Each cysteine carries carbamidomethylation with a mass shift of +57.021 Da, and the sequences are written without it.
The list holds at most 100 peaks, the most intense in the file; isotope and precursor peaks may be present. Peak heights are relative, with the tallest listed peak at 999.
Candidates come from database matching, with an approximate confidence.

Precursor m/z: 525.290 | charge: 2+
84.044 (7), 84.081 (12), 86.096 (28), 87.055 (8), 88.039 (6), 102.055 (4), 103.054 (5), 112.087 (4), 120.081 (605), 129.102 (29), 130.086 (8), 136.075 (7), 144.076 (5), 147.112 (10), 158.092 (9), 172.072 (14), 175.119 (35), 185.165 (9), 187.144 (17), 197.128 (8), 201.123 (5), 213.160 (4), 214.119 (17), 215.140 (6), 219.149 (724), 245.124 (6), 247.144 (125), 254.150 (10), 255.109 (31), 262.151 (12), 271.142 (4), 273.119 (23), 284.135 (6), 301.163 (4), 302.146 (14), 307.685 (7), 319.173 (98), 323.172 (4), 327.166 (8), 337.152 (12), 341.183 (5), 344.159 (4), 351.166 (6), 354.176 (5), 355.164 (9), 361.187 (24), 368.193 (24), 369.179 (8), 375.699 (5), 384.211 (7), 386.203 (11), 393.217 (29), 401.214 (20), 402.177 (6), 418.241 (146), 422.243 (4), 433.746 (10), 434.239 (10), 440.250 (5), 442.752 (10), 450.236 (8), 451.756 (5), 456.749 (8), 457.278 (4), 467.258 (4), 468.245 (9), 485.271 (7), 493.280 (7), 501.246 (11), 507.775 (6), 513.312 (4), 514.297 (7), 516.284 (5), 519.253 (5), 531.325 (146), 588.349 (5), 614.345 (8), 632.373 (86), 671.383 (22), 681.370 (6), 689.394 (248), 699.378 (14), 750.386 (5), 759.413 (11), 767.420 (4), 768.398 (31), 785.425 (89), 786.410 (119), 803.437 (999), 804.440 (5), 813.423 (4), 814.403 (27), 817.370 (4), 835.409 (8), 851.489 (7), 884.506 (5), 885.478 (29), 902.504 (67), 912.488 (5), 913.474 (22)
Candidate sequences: {"FVNGTIVGSR": "99%"}
Mods: none
Molecular formula: C46H76N14O14
Calculated monoisotopic mass: 1048.5665 Da
Matched intensity: 90%
Bonds covered: 9 of 9
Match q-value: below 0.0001
Fragment ions: y(1) 175.119, y(2) 262.151, y(3) 319.173, y(4) 418.241, y(5) 531.325, y(6) 632.373, y(7) 689.394, y(8) 803.437, y(9) 902.504, y(9)^2+ 451.756, b(2) 247.144, b(3) 361.187, b(5) 519.253, y(1)-NH3 158.092, y(2)-NH3 245.124, y(3)-H2O 301.163, y(3)-NH3 302.146, y(4)-NH3 401.214, y(5)-H2O 513.312, y(5)-NH3 514.297, y(6)-H2O^2+ 307.685, y(7)-H2O 671.383, y(8)-H2O 785.425, y(8)-NH3 786.410, y(8)-H2O^2+ 393.217, y(9)-NH3 885.478, y(9)-H2O^2+ 442.752, b(3)-NH3 344.159, b(5)-H2O 501.246, a(2) 219.149, precursor-H2O^2+ 516.284, int NG-CO 144.076, int NG 172.072, int IV-CO 185.165, int TI-CO 187.144, int TI-H2O 197.128, int IV 213.160, int VN 214.119, int TI 215.140, int NGT-H2O 255.109, int VNG 271.142, int NGT 273.119, int NGTI 386.203, imm L/I 86.096, imm N 87.055, imm R-NH3 112.087, imm F 120.081, y(8) isotope 804.440

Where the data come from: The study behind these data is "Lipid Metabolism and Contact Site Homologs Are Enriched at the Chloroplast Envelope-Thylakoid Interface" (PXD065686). In terms of species, the sample is from Lathyrus oleraceus. Conditions of this sample: material: chloroplast membrane fraction; extract: sucrose gradient membrane fraction, in-gel tryptic digest. The digesting enzyme was trypsin. MS/MS acquired on Orbitrap Eclipse.